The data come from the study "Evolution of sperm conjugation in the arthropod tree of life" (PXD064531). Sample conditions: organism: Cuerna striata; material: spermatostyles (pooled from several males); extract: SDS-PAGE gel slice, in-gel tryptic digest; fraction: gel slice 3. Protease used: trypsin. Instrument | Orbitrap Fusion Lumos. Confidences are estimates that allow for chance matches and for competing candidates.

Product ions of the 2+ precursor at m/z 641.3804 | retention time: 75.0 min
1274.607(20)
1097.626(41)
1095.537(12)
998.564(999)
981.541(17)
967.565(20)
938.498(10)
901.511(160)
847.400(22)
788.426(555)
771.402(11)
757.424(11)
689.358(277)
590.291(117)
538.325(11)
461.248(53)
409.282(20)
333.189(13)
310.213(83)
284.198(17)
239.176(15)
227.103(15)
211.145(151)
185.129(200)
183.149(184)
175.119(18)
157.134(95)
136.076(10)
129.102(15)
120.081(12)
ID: ALVPIVVEQTGR (high)
Mods: none | Theoretical neutral mass: 1280.7452 Da | Precursor error: +0.8 ppm | Intensity explained: 95% | Backbone bonds with an ion: 9 of 11 | Neutral mass: 1280.746 Da
Identified fragments: 998.564 (y9) | 788.426 (y7) | 689.358 (y6) | 185.129 (b2) | 183.149 (internal PI-28) | 901.511 (y8) | 211.145 (internal PI) | 590.291 (y5) | 157.134 (a2) | 310.213 (internal LVP) | 461.248 (y4) | 1097.626 (y10) | 409.282 (internal VPIV) | 175.119 (y1) | 284.198 (b3) | 981.541 (y9-17) | 333.189 (y3) | 538.325 (internal PIVVE) | 771.402 (y7-17)